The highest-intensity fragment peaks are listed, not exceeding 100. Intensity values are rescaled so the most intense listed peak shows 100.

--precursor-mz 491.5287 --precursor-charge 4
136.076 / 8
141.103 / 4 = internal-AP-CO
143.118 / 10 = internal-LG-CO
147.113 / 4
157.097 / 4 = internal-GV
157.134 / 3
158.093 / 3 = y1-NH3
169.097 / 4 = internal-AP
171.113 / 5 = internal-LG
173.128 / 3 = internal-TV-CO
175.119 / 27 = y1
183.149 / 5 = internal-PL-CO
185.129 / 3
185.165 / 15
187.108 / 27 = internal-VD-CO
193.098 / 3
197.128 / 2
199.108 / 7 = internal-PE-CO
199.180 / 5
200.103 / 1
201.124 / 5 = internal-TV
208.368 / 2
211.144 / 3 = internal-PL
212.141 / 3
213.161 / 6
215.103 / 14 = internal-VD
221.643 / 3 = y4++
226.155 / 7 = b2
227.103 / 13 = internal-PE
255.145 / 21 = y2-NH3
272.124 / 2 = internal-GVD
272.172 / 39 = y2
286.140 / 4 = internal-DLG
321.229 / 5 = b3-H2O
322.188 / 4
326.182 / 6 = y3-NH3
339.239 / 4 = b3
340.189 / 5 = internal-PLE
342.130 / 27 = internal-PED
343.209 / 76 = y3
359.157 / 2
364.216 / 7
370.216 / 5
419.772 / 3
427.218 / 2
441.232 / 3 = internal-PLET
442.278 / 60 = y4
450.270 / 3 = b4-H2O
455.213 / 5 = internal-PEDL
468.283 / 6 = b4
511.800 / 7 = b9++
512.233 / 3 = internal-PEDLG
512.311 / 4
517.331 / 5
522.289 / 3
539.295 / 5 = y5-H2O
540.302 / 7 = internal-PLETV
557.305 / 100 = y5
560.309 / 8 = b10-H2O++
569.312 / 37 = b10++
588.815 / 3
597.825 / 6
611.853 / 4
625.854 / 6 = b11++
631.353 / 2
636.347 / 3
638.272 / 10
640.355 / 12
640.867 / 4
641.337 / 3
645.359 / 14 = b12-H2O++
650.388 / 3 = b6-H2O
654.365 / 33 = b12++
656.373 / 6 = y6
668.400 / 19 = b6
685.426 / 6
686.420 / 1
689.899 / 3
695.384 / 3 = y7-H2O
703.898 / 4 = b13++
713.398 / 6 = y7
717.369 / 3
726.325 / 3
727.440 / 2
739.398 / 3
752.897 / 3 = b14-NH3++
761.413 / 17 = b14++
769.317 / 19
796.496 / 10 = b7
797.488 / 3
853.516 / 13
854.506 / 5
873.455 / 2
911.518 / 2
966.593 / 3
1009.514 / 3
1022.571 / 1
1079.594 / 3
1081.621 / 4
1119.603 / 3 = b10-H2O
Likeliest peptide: KPLETVKPEDLGVDVAPR
Est. probability: 0.99
Alternative assignments: -
Matched intensity: 76% | Bond coverage: 14 of 17 | Measured neutral mass: 1962.086 Da | Order not shown by the fragments: K1-P2, T5-V6, P8-E9

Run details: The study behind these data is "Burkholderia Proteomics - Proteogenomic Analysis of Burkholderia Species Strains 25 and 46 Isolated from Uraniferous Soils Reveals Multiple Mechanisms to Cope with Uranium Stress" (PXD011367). The biological source of the sample is Burkholderia sp. H5.7(2011). Sample conditions: strain: SRS-46; genome: SAMN08567954; material: cells; treatment: untreated (no uranium); dose: 0 µM uranium; time: 1 day; medium: 4 M medium with 0.04% yeast extract. The proteins underwent trypsin digestion. Instrument of acquisition: Q Exactive.